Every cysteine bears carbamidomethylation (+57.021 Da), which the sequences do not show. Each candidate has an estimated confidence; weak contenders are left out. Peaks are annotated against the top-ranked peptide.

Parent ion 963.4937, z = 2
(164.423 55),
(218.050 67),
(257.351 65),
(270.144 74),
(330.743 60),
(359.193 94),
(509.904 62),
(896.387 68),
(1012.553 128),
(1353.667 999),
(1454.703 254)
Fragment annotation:
  1012.55 y9
  1353.67 y12
  1454.70 y13
  359.19 b4
  270.14 b3-H2O
Sequence: SSLALTPEDEPLVDVANR - 0.60

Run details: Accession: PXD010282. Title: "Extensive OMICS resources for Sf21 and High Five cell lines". Species listed for the study: Spodoptera frugiperda and Trichoplusia ni. Sample conditions: strain: High Five; material: cells; extract: tryptic peptides, high pH reversed-phase prefractionated; method: MaxQuant Andromeda peak list, HCD FTMS. Peptides were generated by digestion with trypsin. The peak lists were processed by MaxQuant, which moves fragments of known charge to their 1+ m/z.